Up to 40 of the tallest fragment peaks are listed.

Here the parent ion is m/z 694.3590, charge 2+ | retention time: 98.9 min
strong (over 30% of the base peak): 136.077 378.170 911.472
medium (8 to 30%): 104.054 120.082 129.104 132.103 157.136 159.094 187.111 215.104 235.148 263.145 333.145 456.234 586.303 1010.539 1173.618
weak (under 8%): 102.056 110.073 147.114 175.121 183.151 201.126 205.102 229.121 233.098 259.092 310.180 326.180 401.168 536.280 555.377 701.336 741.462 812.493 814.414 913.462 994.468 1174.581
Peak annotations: 120.082 -> Imm-F; 136.077 -> Imm-Y; 175.121 -> y1+; 187.111 -> a2+; 201.126 -> internal LD-CO; 215.104 -> b2+; 229.121 -> internal LD; 378.170 -> b3+; 456.234 -> y7++; 586.303 -> y4+; 701.336 -> y5+; 814.414 -> y6+; 911.472 -> y7+; 1010.539 -> y8+; 1173.618 -> y9+
Peptide: DVYVPLDFYTR (high, 99%)
Modifications: none
Formula: C66H94N14O19
Theoretical neutral mass: 1386.6820 Da
Precursor mass error: +15.5 ppm
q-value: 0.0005
Source protein: Serine/arginine-rich splicing factor 10 (SRSF10, O75494)
Position in protein: 38-48
Taxon: Homo sapiens
Measured neutral mass: 1386.703 Da
Cleavage: one end was not made by the enzyme
Residues the ladder does not order: D1-V2, F8-T10

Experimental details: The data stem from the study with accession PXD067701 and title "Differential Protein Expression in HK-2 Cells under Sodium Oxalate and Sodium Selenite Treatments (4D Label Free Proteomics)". This sample is of Homo sapiens origin. Sample details: strain: HK-2; material: cells. Digest: trypsin. Which instrument and fragmentation? Q Exactive and HCD.